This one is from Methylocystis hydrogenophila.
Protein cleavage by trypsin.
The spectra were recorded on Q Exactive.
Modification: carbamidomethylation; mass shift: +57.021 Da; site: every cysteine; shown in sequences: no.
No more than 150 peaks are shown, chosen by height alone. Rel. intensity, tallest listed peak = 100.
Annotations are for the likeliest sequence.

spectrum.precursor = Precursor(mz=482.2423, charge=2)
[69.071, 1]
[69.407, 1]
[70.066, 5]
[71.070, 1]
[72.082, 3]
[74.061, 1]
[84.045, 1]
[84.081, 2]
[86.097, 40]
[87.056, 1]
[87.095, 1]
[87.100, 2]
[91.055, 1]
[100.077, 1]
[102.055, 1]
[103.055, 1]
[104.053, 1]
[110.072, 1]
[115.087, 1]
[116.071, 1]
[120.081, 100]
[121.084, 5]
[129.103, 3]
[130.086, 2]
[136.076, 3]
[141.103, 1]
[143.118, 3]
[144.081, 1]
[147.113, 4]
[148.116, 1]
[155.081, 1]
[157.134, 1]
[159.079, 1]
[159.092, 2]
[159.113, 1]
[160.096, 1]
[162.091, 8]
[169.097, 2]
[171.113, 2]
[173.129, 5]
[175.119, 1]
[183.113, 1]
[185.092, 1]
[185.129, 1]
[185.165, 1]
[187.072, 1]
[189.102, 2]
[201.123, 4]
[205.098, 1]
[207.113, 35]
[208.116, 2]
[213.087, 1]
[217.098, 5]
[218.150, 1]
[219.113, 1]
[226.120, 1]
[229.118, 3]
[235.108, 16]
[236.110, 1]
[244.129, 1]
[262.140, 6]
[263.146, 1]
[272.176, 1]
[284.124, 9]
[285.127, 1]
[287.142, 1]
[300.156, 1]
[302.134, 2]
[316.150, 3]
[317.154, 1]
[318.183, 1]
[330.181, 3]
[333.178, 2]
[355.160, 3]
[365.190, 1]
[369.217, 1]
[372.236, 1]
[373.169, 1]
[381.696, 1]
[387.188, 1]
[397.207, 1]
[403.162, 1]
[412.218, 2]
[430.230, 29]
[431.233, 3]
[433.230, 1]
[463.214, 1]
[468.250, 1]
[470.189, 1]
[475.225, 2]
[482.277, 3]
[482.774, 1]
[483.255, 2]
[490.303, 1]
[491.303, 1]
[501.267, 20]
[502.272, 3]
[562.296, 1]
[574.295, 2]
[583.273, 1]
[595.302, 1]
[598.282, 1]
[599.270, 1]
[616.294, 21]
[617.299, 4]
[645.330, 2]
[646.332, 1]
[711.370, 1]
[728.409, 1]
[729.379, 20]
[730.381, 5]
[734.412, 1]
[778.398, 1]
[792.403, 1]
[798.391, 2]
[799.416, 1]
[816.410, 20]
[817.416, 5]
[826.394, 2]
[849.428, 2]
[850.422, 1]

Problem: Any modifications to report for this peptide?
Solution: The answer is no.

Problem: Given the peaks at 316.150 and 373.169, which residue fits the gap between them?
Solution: Between the peaks lies a gap of 57.019, matching glycine (G), for which the residue mass is 57.021.

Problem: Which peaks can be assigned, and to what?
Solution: 120.08 is immonium F, 86.10 is immonium L/I, 207.11 is a2, 616.29 is y6, 501.27 is y5, 729.38 is y7, 235.11 is b2, 70.07 is immonium P, 173.13 is int SI-CO, 730.38 is y7 isotope, 217.10 is b2-H2O, 121.08 is immonium F isotope, 201.12 is int SI, 617.30 is y6 isotope, 330.18 is b3-H2O, 502.27 is y5 isotope, 229.12 is int ID, 316.15 is y3, 355.16 is y4-H2O, 169.10 is int AP, 84.08 is immonium K-NH3, 208.12 is a2 isotope, 87.10 is immonium L/I isotope, 236.11 is b2 isotope, 102.06 is immonium E, 244.13 is int DK, 365.19 is y7 2+, 598.28 is y6-H2O, 711.37 is y7-H2O, 183.11 is int SI-H2O, 141.10 is int AP-CO, 463.21 is b4, 599.27 is y6-NH3, 84.05 is immonium E-H2O, 317.15 is y3 isotope, 373.17 is y4, 226.12 is int GAP, 71.07 is immonium P isotope

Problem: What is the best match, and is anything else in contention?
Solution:
1. FSIDKGAPE: 98%

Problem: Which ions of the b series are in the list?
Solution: b2 and b4.

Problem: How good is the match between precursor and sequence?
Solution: Against the calculated m/z of 482.2427, the error is -0.9 ppm.